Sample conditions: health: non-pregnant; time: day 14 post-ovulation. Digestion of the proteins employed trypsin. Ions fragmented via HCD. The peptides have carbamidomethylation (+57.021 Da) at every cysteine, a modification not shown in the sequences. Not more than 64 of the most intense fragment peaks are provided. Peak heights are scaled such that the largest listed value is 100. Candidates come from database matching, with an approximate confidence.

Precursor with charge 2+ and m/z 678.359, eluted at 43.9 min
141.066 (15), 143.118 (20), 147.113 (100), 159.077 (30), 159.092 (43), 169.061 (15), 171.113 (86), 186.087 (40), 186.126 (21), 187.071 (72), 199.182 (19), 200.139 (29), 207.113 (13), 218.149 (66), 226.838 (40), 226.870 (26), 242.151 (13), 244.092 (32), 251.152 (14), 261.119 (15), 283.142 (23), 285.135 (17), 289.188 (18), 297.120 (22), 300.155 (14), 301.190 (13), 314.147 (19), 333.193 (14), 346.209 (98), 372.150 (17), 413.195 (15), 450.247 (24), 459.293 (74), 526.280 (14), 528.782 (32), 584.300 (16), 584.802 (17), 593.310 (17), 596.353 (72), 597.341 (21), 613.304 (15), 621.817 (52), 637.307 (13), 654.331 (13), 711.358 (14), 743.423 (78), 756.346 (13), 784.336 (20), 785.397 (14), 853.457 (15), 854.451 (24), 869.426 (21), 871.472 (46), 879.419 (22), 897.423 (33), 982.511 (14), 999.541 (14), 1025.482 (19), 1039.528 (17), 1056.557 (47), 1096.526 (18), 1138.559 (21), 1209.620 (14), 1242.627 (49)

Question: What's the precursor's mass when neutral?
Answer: 1354.703 Da, found by subtracting 1.00728 from the m/z and multiplying the difference by 2.

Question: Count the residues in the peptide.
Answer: Residues: 13.

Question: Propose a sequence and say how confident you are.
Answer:
- IGEGQQFHLGAAK (prob. 99%)

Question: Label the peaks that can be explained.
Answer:
147.11	y1
346.21	y4
171.11	b2
743.42	y7
459.29	y5
187.07	int GE
596.35	y6
218.15	y2
621.82	y12++
1242.63	y12
1056.56	y10
871.47	y8
186.09	int GQ
897.42	b8
244.09	int GEG
528.78	y10++
159.08	int GE-CO
200.14	y2-H2O
854.45	y8-NH3
879.42	b8-H2O
1138.56	b11
869.43	a8
143.12	a2
314.15	int GQQ
289.19	y3
584.80	y11-H2O++ isotope
593.31	y11++
372.15	int GEGQ
1039.53	y10-NH3
285.14	int FH
584.30	y11-H2O++
413.20	int QFH
169.06	int GE-H2O
613.30	b6
1209.62	b12
999.54	y9
300.16	b3
982.51	y9-NH3
526.28	int QFHL
251.15	int HL
242.15	int LGA